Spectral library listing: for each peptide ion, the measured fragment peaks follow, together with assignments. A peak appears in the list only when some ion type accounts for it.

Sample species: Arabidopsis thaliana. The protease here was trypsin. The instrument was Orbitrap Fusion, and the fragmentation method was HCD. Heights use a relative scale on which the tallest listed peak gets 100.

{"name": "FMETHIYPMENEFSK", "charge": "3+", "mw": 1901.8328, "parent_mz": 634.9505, "mz": [110.0709,120.0805,129.1022,136.0756,234.1450,251.1215,350.1463,368.1574,381.2185,481.2440,491.2189,624.3010,646.2704,753.3484,759.3438,812.8743,884.3901,922.4091,981.4349,1144.5013], "intensity": [15,96,12,49,28,66,22,32,21,21,45,20,30,39,26,19,23,17,100,64], "label": ["Imm-H","Imm-F","y1-H2O","Imm-Y","y2","a2","ETH-H2O internal","ETH internal","y3","ETHI internal","y8(2+)","y5","b5","y6","b6","y13(2+)","y7","b7","y8","y9"]}
Confidence: 99%

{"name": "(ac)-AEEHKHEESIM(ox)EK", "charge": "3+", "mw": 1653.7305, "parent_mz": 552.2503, "mz": [102.0545,110.0711,114.0548,129.1017,130.0857,147.1128,266.1615,378.6725,423.1931,443.1956,452.2036,509.1972,509.7331,516.7232,530.9189,546.2507,546.5828,573.7779,623.3054,633.2955,642.3036,762.8484,771.3498,881.3789,1018.4464], "intensity": [46,46,44,52,22,21,35,28,29,23,33,27,37,29,100,43,54,39,49,28,53,30,59,34,39], "label": ["Imm-E","Imm-H","b1","y1-H2O","y1-NH3","y1","HK internal","b6-H2O(2+)","y3","b7-H2O(2+)","b7(2+)","b4","y8(2+)","b8(2+)","precursor-CH4SO(3+)","precursor-H2O(3+)","precursor-NH3(3+)","y9(2+)","y5","y10-H2O(2+)","y10(2+)","y12-NH3(2+)","y12(2+)","y7","y8"]}
Confidence: 99%

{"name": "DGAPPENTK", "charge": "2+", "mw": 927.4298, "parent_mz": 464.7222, "mz": [84.0807,129.1018,145.0604,173.0556,216.0978,244.0930,294.6545,341.1449,343.1799,362.2035,438.1968,539.2480,588.2996,667.3363,685.3518], "intensity": [6,6,21,94,8,20,6,6,100,8,7,9,77,9,95], "label": ["Imm-K-NH3","y1-H2O","a2","b2","a3","b3","y5(2+)","b4","y6(2+)","y3","b5","PPENT internal","y5","y6-H2O","y6"]}
Confidence: 98%

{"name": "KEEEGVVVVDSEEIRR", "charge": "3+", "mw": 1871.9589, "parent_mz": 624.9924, "mz": [175.1184,199.1433,222.6554,240.1338,241.1179,258.1449,259.0907,287.1767,369.1749,370.1646,395.2142,444.3004,551.7940,573.3416,601.3310,618.9907,619.3179,650.8676,672.3154,679.3738,734.8956,743.8961,771.3917,789.4203,799.4103,808.4169,863.9307,872.9373,887.4182,904.4435,986.4929,1003.5156,1084.5531,1085.5520,1102.5978,1184.6279], "intensity": [11,3,4,16,6,5,2,4,4,3,37,3,8,3,16,8,40,5,7,38,5,35,6,14,11,75,21,100,11,4,7,3,3,5,4,5], "label": ["y1","VV internal","y3(2+)","b2-H2O","b2-NH3","b2","EE internal","y4(2+)","b3-H2O","b3-NH3","y6(2+)","y3","y9(2+)","y4","y10(2+)","precursor-H2O(3+)","precursor-NH3(3+)","y11(2+)","b6","y12(2+)","y13-H2O(2+)","y13(2+)","b7","y6","y14-H2O(2+)","y14(2+)","y15-H2O(2+)","y15(2+)","y7-NH3","y7","y8-NH3","y8","b10","y9-NH3","y9","y10-NH3"]}
Confidence: 99%